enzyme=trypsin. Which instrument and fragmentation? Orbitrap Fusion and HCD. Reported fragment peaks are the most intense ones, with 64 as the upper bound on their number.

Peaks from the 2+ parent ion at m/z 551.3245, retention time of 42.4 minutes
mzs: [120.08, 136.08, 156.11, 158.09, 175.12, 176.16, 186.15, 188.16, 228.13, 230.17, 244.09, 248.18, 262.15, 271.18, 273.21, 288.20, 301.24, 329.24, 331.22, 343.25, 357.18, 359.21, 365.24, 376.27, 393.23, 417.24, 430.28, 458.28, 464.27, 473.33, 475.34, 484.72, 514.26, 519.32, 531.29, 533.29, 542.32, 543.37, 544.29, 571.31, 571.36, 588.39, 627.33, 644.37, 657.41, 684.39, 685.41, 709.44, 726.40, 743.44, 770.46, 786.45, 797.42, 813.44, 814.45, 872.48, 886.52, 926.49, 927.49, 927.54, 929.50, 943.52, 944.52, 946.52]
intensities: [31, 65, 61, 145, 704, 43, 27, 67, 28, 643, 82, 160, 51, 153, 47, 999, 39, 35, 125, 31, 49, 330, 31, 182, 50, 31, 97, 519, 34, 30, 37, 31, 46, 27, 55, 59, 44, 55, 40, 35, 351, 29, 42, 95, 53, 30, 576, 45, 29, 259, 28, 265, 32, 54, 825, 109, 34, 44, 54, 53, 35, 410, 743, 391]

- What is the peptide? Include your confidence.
  (+229.16)-DLINELR (probable)

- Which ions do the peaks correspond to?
  175.12 is y1, 288.20 is y2, 417.24 is y3, 531.29 is y4, 644.37 is y5, 458.28 is b2, 571.36 is b3, 685.41 is b4, 814.45 is b5, 927.54 is b6, 158.09 is y1-NH3, 271.18 is y2-NH3, 514.26 is y4-NH3, 797.42 is b5-NH3, 430.28 is a2, 543.37 is a3, 657.41 is a4, 786.45 is a5, 542.32 is parent-H2O²⁺, 228.13 is internal-IN, 244.09 is internal-NE, 357.18 is internal-INE, 230.17 is intact tag

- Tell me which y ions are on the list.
  y1, y2, y3, y4 and y5.